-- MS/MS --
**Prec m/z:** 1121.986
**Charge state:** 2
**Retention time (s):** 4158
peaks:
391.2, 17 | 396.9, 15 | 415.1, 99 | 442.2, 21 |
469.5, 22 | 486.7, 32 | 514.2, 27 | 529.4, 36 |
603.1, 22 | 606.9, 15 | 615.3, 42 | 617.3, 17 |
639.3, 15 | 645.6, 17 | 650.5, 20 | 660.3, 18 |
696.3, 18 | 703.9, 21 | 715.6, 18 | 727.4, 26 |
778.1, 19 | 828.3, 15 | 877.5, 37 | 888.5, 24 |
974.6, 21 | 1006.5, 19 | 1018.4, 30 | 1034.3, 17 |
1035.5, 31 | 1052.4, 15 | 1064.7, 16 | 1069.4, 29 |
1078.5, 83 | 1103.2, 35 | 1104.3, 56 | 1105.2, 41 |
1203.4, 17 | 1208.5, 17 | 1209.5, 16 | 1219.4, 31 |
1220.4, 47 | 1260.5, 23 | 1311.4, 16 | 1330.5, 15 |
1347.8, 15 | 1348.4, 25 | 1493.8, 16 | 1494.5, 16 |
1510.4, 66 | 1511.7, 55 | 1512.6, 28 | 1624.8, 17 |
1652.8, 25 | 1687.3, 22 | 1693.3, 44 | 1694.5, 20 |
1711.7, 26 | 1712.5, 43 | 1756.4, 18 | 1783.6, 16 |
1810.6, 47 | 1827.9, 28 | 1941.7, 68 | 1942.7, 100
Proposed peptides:
  SDETVSLYQNADDC[+57.0215]SAAN[+0.9840]PGK 0.65
  SDETVSLYQN[+0.9840]ADDC[+57.0215]SAANPGK 0.20
The fragments leave the site open.
Source protein: UPF0441 protein YgiB (ygiB, Q8XBP4); Position in protein: 40-60; Species: Escherichia coli; Measured neutral mass: 2241.957 Da
Explained peaks (top candidate):
mz,ion
1942.7,b(18)
415.1,b(4)-H2O
1078.5,y(20)^2
1511.7,y(14)
1220.4,y(12)
1810.6,y(17)
877.5,b(8)-H2O
1035.5,y(10)
1069.4,y(20)-H2O^2
1827.9,b(17)
1512.6,y(14) 13C
514.2,b(5)-H2O
1711.7,y(16)
1348.4,y(13)
1006.5,b(9)-NH3
1208.5,b(11)
1203.4,y(12)-NH3
1624.8,y(15)
1494.5,y(14)-NH3
1209.5,b(11) 13C
1330.5,y(13)-H2O

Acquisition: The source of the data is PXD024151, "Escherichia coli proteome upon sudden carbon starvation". Organism of origin: Escherichia coli. Sample details: material: cells. Protein digestion was performed with trypsin. Instrument: LTQ Orbitrap Elite, CID. Fragment tolerance: 0.5 m/z.